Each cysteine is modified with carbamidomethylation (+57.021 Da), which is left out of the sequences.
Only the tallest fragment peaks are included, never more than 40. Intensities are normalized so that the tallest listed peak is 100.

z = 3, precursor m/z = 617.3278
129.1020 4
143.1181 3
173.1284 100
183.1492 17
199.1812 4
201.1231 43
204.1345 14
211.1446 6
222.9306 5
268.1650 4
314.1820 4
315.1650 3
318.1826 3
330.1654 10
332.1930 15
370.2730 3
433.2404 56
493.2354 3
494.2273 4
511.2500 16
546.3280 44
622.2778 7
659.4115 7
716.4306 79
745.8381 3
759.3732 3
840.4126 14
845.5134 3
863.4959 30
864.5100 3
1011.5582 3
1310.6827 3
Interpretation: SIEPLGNEFFGLITQGK 99%
Modified residues: none
Formula: C85H132N20O26
Monoisotopic mass: 1848.9622 Da
Precursor mass error: -0.3 ppm
Explained intensity: 91%
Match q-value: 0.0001
Source protein: DUF1428 domain-containing protein (NVIE_014490, A0A060HK66)
Location: 109-125
Neutral mass: 1848.962 Da
Fragment assignments: 204.1345 is y2; 332.1930 is y3; 433.2404 is y4; 546.3280 is y5; 659.4115 is y6; 716.4306 is y7; 863.4959 is y8; 1310.6827 is y12; 201.1231 is b2; 330.1654 is b3; 840.4126 is b8; 129.1020 is y1-H2O; 314.1820 is y3-H2O; 315.1650 is y3-NH3; 173.1284 is a2; 183.1492 is internal PL-CO; 211.1446 is internal PL; 268.1650 is internal PLG; 318.1826 is internal FGL; 511.2500 is internal PLGNE

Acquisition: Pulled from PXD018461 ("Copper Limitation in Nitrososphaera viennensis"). The sample was prepared from Nitrososphaera viennensis EN76. Conditions of this sample: strain: EN76; material: cells; treatment: copper limitation (TETA chelator); time: 13 days; extract: TRIzol protein extract. The proteins were cleaved with trypsin. Measurements were performed with Q Exactive Plus as the instrument. Charge deconvolution was applied to those fragments whose charge was readable.